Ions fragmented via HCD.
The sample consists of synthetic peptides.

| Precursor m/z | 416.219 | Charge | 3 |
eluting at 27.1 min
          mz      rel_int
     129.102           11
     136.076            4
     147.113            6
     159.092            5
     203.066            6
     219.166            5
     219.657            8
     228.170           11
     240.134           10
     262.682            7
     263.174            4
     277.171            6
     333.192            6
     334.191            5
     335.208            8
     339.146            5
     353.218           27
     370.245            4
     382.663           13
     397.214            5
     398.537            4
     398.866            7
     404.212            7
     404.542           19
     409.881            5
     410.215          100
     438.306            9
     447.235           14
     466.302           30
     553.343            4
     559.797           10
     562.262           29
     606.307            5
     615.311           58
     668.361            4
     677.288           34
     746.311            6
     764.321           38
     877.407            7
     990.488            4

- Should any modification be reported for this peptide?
  No, none to report.

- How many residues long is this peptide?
  A total of 10 residues.

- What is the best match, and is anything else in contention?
  QKLLSDDNWK
Estimated confidence: firm, 99%

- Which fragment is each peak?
  129.102 is y1-H2O; 147.113 is y1; 159.092 is imm. W; 203.066 is int SD; 240.134 is b2-NH3; 277.171 is b5-NH3²⁺; 333.192 is y2; 334.191 is b6-H2O²⁺; 339.146 is y5²⁺; 353.218 is b3-NH3; 370.245 is b3; 382.663 is y6²⁺; 410.215 is prec-H2O³⁺; 447.235 is y3; 466.302 is b4-NH3; 559.797 is y9²⁺; 562.262 is y4; 668.361 is b6-NH3; 677.288 is y5; 746.311 is y6-H2O; 764.321 is y6; 877.407 is y7; 990.488 is y8

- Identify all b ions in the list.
  b3.

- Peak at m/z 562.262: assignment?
  Ion y4 is the peak at m/z 562.262: the last 4 residues (DNWK), charge 1+.